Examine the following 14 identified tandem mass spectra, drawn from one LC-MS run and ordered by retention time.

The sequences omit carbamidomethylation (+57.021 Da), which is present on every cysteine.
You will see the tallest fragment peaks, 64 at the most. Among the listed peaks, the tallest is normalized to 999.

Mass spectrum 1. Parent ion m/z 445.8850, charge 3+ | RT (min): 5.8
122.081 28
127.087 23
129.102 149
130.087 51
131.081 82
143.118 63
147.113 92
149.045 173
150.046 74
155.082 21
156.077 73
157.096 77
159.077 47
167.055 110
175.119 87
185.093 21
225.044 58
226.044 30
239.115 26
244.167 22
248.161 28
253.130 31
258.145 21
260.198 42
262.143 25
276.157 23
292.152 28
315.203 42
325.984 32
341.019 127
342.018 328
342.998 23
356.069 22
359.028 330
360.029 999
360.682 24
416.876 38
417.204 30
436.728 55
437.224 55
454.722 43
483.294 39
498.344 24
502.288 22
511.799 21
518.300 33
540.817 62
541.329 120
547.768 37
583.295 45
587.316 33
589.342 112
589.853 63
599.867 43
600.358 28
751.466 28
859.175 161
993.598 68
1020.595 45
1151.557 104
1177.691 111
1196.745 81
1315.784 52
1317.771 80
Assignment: SPGSVSTHHSSPR
ID confidence: 90%
PTMs: none; Monoisotopic mass: 1334.6327 Da; From protein: Membrane-associated guanylate kinase, WW and PDZ domain-containing protein 2 (MAGI2, Q86UL8); Species: Homo sapiens
Interpreted peaks:
y11+ 1151.56
y1+ 175.12
a2+ 157.10
y5+ 583.30
y8++ 454.72
y12+++ 416.88
y10++ 547.77
y5++ 292.15
y6++ 360.68
b2+ 185.09

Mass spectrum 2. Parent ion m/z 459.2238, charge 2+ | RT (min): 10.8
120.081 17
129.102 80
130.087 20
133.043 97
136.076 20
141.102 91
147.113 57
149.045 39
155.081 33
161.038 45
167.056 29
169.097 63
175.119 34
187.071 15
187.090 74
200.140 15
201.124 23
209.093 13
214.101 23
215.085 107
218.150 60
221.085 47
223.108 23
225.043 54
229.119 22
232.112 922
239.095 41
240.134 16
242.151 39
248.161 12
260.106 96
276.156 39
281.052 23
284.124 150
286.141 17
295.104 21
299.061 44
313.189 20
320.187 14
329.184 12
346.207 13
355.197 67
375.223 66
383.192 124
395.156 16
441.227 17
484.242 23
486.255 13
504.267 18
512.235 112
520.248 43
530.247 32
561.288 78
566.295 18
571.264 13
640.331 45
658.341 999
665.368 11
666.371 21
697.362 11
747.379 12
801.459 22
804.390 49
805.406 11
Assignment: CVPGEVEK
ID confidence: 99%
PTMs: only the fixed ones; Monoisotopic mass: 916.4324 Da; From protein: Nidogen-1 (NID1, P14543); Species: Homo sapiens
Interpreted peaks:
y6+ 658.34
a2+ 232.11
PGE internal 284.12
VPGE internal 383.19
PGEVE internal 512.24
a1+ 133.04
b2+ 260.11
y1-H2O+ 129.10
y5+ 561.29
y3+ 375.22
y1+ 147.11
y6-H2O+ 640.33
y2+ 276.16
PG internal 155.08
EV-CO internal 201.12
EV internal 229.12
y1-NH3+ 130.09
y4+ 504.27
GEV internal 286.14
GE internal 187.07
y4-H2O+ 486.26

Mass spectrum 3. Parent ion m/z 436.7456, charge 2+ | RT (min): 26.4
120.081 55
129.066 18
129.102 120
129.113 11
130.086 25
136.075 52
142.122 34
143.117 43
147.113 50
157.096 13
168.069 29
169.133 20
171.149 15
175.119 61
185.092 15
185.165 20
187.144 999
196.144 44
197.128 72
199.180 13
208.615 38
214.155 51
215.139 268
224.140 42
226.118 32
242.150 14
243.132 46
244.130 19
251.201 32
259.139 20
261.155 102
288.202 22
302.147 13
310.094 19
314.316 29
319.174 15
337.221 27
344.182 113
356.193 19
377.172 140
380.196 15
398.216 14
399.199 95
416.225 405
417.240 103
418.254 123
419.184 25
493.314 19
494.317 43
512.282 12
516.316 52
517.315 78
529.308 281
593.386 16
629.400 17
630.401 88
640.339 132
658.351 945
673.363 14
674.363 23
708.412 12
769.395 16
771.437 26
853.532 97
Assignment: TIELPSGR
ID confidence: 99%
PTMs: none; Monoisotopic mass: 871.4763 Da; From protein: Zinc finger protein 185 (ZNF185, O15231); Species: Homo sapiens
Interpreted peaks:
a2+ 187.14
y6+ 658.35
y4+ 416.23
y5+ 529.31
b2+ 215.14
y6-H2O+ 640.34
b3+ 344.18
y4-NH3+ 399.20
b2-H2O+ 197.13
y1+ 175.12
IE internal 243.13
y4++ 208.62
y7+ 771.44
PS internal 185.09
y3+ 319.17
y4-H2O+ 398.22
y3-NH3+ 302.15
PS-CO internal 157.10
y5-NH3+ 512.28
imm R 129.11

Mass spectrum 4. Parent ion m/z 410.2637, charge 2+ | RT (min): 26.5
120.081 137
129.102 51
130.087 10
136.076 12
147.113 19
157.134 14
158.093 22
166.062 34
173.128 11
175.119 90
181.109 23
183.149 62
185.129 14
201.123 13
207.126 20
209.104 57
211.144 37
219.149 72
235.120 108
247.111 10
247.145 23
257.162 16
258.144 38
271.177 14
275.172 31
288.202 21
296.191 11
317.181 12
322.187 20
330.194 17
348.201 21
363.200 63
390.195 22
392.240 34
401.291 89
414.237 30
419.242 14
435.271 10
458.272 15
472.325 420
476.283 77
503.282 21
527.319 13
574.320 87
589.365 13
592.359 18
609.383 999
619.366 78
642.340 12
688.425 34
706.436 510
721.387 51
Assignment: KGAKFLR
ID confidence: 90%
PTMs: none; Monoisotopic mass: 818.5127 Da; From protein: Protein NDNF (NDNF, Q8TB73); Species: Homo sapiens
Interpreted peaks:
imm F 120.08
y1+ 175.12
y1-NH3+ 158.09
y2+ 288.20
b3+ 257.16
y2-NH3+ 271.18
y3+ 435.27
Looks chimeric with: VFALDQK [z=2] - y1+ 147.11, b2+ 247.15, y2+ 275.17, y3+ 390.20, y4+ 503.28, y5+ 574.32, y6+ 721.39

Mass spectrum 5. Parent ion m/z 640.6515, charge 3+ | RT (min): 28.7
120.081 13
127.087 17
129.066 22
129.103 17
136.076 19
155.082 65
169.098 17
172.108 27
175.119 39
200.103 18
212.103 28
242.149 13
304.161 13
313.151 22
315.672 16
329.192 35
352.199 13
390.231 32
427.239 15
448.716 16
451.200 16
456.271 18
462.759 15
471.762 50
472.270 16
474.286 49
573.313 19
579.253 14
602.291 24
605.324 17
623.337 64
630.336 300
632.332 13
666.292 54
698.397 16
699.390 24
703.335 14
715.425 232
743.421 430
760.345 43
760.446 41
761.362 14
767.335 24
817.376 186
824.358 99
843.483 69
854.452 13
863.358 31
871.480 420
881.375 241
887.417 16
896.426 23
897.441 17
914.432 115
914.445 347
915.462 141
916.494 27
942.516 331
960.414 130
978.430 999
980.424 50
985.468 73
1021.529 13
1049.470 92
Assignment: TARPFGIQAPGGTSQM(+15.99)ER
ID confidence: 99%
PTMs: oxidation on M16; Monoisotopic mass: 1918.9319 Da; From protein: Synaptopodin (SYNPO, Q8N3V7); Species: Homo sapiens
Interpreted peaks:
y9+ 978.43
b7+ 743.42
b8+ 871.48
b9+ 942.52
b6+ 630.34
y8+ 881.38
a7+ 715.43
y8-CH4SO+ 817.38
y9-H2O+ 960.41
y9-CH4SO+ 914.43
y7+ 824.36
y10+ 1049.47
y10-CH4SO+ 985.47
a8+ 843.48
b2-H2O+ 155.08
y5+ 666.29
b9++ 471.76
y1+ 175.12
b3+ 329.19
PGG internal 212.10
QA-CO internal 172.11
y5-CH4SO+ 602.29
y6+ 767.34
PGGT internal 313.15
b5+ 573.31
QA internal 200.10
AP internal 169.10
y3+ 451.20
ARPF internal 472.27
b6++ 315.67
b9-H2O++ 462.76
b8-H2O++ 427.24
y6-CH4SO+ 703.34
y4+ 579.25
imm F 120.08
y2+ 304.16
b8-NH3+ 854.45
IQ internal 242.15

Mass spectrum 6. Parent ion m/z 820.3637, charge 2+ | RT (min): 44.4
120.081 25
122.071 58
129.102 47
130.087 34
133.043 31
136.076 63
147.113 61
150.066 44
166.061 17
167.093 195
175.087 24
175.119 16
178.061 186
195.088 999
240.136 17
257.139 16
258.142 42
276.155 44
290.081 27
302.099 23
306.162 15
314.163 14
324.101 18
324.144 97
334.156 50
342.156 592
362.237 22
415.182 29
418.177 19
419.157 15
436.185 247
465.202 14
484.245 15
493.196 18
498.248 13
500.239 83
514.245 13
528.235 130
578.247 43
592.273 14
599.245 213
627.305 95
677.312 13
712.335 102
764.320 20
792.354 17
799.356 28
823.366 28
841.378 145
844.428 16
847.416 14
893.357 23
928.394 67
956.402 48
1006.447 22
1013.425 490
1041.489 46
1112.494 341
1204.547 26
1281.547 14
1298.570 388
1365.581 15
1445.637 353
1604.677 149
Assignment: GHFWVGDELYCEK
ID confidence: 99%
PTMs: only the fixed ones; Monoisotopic mass: 1638.7137 Da; From protein: PDZ and LIM domain protein 2 (PDLIM2, Q96JY6); Species: Homo sapiens
Interpreted peaks:
b2+ 195.09
b3+ 342.16
y8+ 1013.43
y10+ 1298.57
y11+ 1445.64
y9+ 1112.49
y3+ 436.19
y4+ 599.25
a2+ 167.09
y6+ 841.38
b4+ 528.24
y5+ 712.34
b3-H2O+ 324.14
b5+ 627.31
a4+ 500.24
b8+ 928.39
imm Y 136.08
y1+ 147.11
FW internal 334.16
y7+ 956.40
y1-H2O+ 129.10
b9+ 1041.49
y2+ 276.16
y2-H2O+ 258.14
y1-NH3+ 130.09
imm C(cam) 133.04
GDEL internal 415.18
y6-H2O+ 823.37
b7+ 799.36
CE internal 290.08
b10+ 1204.55
imm F 120.08
GDE internal 302.10
y3-H2O+ 418.18
YC internal 324.10
y3-NH3+ 419.16
FW-CO internal 306.16
y10-NH3+ 1281.55
a3+ 314.16

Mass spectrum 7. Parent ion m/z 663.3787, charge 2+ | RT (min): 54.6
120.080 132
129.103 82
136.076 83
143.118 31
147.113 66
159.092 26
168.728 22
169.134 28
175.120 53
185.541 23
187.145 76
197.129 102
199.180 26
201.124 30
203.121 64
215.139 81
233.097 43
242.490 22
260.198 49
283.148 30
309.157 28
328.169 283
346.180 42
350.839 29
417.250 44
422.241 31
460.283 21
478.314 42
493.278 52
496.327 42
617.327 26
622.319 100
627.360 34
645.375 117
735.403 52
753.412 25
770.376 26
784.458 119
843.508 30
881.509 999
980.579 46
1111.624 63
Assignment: LTMVPPNIAELK
ID confidence: 99%
PTMs: none; Monoisotopic mass: 1324.7425 Da; From protein: Ras suppressor protein 1 (RSU1, Q15404); Species: Homo sapiens
Interpreted peaks:
y8+ 881.51
b3-H2O+ 328.17
y7+ 784.46
b2-H2O+ 197.13
PPNIAE internal 622.32
y1-H2O+ 129.10
b2+ 215.14
a2+ 187.15
y1+ 147.11
y10+ 1111.62
PPNIA internal 493.28
y2+ 260.20
y9+ 980.58
TM internal 233.10
b3+ 346.18
PPNI internal 422.24
PPN internal 309.16

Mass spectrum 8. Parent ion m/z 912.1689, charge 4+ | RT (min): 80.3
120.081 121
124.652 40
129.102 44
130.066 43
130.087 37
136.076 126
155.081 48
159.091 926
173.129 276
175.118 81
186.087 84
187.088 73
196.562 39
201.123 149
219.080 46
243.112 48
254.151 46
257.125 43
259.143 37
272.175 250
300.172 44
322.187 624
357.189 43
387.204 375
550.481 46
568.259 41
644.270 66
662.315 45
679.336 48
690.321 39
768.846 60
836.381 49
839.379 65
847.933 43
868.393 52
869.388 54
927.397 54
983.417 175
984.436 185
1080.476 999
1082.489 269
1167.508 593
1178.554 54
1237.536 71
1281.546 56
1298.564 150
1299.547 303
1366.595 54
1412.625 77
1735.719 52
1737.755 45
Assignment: SLWIGYSFLMHTGAGDQGGGQALMSPGSCLEDFR
ID confidence: 90%
PTMs: only the fixed ones; Monoisotopic mass: 3644.6487 Da; From protein: Collagen alpha-4(IV) chain (COL4A4, P53420); Species: Homo sapiens
Interpreted peaks:
y9+ 1080.48
imm W 159.09
y2+ 322.19
y10+ 1167.51
b3+ 387.20
a2+ 173.13
b21++ 1082.49
LW-CO internal 272.18
y8+ 983.42
y11+ 1298.56
b2+ 201.12
imm Y 136.08
imm F 120.08
QG internal 186.09
y1+ 175.12
PGSCLE internal 644.27
y6+ 839.38
y11-NH3+ 1281.55
y5+ 679.34
PG internal 155.08
MS internal 219.08
y5-NH3+ 662.32
LW internal 300.17
GQA internal 257.13
WIG internal 357.19

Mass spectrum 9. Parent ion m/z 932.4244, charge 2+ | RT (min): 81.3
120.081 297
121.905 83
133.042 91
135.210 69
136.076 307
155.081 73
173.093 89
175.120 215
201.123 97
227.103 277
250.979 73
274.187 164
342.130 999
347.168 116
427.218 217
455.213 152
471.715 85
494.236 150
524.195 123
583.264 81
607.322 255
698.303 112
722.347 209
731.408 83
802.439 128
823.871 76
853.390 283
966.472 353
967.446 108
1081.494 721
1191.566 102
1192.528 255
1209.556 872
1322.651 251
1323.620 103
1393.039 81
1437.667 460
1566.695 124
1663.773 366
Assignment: EAPEDIQDLMDIFGDR
ID confidence: 99%
PTMs: none; Monoisotopic mass: 1862.8356 Da; From protein: GTPase IMAP family member 4 (GIMAP4, Q9NUV9); Species: Homo sapiens
Interpreted peaks:
PED internal 342.13
y10+ 1209.56
y9+ 1081.49
y12+ 1437.67
y14+ 1663.77
y8+ 966.47
imm F 120.08
y7+ 853.39
PE internal 227.10
y10-NH3+ 1192.53
y5+ 607.32
y11+ 1322.65
y1+ 175.12
y6+ 722.35
PEDI internal 455.21
y4+ 494.24
y13+ 1566.70
b5-H2O+ 524.20
y3+ 347.17
PEDIQD internal 698.30
a2+ 173.09
y14-NH3++ 823.87

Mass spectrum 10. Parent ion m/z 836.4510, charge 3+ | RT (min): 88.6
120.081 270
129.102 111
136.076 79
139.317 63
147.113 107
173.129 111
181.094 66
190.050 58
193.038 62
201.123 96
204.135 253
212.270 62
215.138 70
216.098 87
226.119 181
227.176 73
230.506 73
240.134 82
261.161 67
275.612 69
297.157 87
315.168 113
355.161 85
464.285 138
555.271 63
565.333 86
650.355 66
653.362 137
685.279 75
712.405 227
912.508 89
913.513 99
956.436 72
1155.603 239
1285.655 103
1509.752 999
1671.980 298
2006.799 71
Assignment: VTNVGSLLLTPQENESLFTFLGK
ID confidence: 90%
PTMs: none; Monoisotopic mass: 2506.3319 Da; From protein: Actin nucleation-promoting factor WASL (WASL, O00401); Species: Homo sapiens
Interpreted peaks:
y13+ 1509.75
imm F 120.08
y2+ 204.14
y10+ 1155.60
y6+ 712.41
PQ internal 226.12
y4+ 464.29
b7-H2O+ 653.36
b3+ 315.17
y1-H2O+ 129.10
a2+ 173.13
y1+ 147.11
y8+ iso1 913.51
b2+ 201.12
y8+ 912.51
b3-H2O+ 297.16
TN internal 216.10
y5+ 565.33
PQE internal 355.16
PQENES internal 685.28
LL internal 227.18
LT internal 215.14
LF internal 261.16

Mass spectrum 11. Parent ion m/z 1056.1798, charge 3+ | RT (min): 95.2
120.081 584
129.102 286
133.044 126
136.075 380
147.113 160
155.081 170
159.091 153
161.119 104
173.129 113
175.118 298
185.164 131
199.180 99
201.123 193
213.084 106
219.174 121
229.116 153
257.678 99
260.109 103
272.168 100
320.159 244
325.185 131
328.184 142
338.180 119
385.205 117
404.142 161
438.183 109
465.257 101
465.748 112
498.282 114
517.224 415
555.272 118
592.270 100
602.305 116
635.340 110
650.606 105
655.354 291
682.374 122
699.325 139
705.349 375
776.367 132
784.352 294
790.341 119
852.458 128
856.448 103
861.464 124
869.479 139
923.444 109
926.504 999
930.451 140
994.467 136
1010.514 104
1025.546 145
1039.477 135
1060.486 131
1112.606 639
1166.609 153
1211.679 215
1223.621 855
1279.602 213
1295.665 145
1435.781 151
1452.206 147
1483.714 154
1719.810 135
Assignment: YVVCFDPLDGSSNIDCLVSVGTIFGIYR
ID confidence: 90%
PTMs: only the fixed ones; Monoisotopic mass: 3165.5151 Da; From protein: Fructose-1,6-bisphosphatase 1 (FBP1, P09467); Species: Homo sapiens
Interpreted peaks:
y8+ 926.50
y10+ 1112.61
imm F 120.08
imm Y 136.08
y1+ 175.12
y5+ 655.35
y11+ 1211.68
y5++ 328.18
y7+ 869.48
b8+ 994.47
y7-NH3+ 852.46
imm C(cam) 133.04
y2+ 338.18

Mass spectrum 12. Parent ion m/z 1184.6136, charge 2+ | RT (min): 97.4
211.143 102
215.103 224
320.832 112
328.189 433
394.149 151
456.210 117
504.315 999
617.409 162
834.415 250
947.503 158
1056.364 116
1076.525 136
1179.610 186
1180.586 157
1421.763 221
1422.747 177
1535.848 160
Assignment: DVLFMDLIELMQSSELPFIK
ID confidence: 90%
PTMs: none; Monoisotopic mass: 2367.2106 Da; From protein: Unconventional myosin-Ie (MYO1E, Q12965); Species: Homo sapiens
Interpreted peaks:
y4+ 504.32
b3+ 328.19
b7+ 834.42
b2+ 215.10
y10+ 1179.61
y5+ 617.41
b8+ 947.50
b9+ 1076.53
LP internal 211.14

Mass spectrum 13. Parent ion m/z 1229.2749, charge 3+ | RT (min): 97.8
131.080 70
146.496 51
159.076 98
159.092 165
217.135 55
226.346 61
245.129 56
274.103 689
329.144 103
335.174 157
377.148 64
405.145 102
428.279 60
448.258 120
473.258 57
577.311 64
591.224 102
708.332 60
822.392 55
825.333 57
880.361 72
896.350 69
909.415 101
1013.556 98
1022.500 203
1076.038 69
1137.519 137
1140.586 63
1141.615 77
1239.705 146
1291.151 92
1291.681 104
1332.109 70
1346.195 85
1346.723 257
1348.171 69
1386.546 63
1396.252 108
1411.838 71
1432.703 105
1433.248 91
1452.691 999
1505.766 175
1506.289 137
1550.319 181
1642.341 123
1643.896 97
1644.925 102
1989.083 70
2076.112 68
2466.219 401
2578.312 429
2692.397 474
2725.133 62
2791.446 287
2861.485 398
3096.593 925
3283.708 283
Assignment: SADMWSFAVLLWELVTREVPFADLSNMEIGMK
ID confidence: 99%
PTMs: none; Monoisotopic mass: 3684.8030 Da; From protein: Scaffold protein ILK (ILK, Q13418); Species: Homo sapiens
Interpreted peaks:
y13+ 1452.69
b3+ 274.10
y22+ 2578.31
y25+ 2861.49
y9+ 1022.50
imm W 159.09
y3+ 335.17
y10+ 1137.52
y4+ 448.26
b25++ 1432.70
b4+ 405.15
b5+ 591.22
y8+ 909.42
b2+ 159.08
y23++ 1346.20
a2+ 131.08
b8+ 896.35
a4+ 377.15
y5+ 577.31
y6+ 708.33
b7+ 825.33
PF internal 245.13
y7+ 822.39
PF-CO internal 217.14

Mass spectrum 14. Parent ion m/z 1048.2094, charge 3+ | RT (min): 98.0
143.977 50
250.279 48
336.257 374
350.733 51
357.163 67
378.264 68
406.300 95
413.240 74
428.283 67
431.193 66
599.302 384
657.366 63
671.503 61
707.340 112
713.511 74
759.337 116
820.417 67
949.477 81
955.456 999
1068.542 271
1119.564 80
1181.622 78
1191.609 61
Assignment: ALIDMYIEGIADLGEMILLLPVCPPEEK
ID confidence: 90%
PTMs: only the fixed ones; Monoisotopic mass: 3141.6052 Da; From protein: Glutathione S-transferase A1 (GSTA1, P08263); Species: Homo sapiens
Interpreted peaks:
y8+ 955.46
y5+ 599.30
y9+ 1068.54
y6+ 759.34
b6+ 707.34
b8+ 949.48
b10+ 1119.56
y10+ 1181.62
b4+ 413.24
b7+ 820.42
LGEM internal 431.19

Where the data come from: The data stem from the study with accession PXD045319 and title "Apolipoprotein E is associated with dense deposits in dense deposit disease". The sample was prepared from Homo sapiens. Digestion protease: trypsin.